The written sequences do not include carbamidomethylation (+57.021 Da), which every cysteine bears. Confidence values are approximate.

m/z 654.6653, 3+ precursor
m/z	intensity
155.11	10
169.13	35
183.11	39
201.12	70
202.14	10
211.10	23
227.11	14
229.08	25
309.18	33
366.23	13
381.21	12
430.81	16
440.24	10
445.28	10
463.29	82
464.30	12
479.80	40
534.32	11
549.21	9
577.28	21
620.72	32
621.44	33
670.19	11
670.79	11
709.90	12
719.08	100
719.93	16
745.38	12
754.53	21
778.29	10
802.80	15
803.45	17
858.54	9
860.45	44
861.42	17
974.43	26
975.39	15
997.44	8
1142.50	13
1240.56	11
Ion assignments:
155.11 y(1)
309.18 y(3)
366.23 y(4)
463.29 y(5)
534.32 y(6)
860.45 y(10)
430.81 y(10)²⁺
997.44 y(11)
1240.56 y(14)
620.72 y(14)²⁺
719.08 y(16)²⁺
479.80 y(16)³⁺
754.53 y(17)²⁺
802.80 y(18)²⁺
229.08 b(2)
445.28 y(5)-H2O
709.90 y(16)-H2O²⁺
858.54 y(19)-H2O²⁺
211.10 b(2)-H2O
201.12 a(2)
670.19 y(15)²⁺ or b(14)-H2O²⁺
745.38 y(9)-H2O or y(17)-H2O²⁺
464.30 y(5) isotope
861.42 y(10) isotope
Candidate sequences:
1. EVEPAPVGGEHPSAAAPGPGK(+8)	0.99
Chemical formula: C79[13C]6H132N22[15N]2O29 | Monoisotopic mass: 1960.9734 Da | Precursor error: +0.3 ppm | Protein's organism: Homo sapiens | Neutral mass: 1960.974 Da

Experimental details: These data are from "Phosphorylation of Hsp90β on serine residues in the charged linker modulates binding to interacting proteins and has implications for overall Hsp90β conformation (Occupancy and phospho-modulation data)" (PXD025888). The sample was prepared from Homo sapiens. Measurements were performed with Orbitrap Fusion as the instrument. Low-resolution MS/MS; allow 0.5 m/z on fragment masses.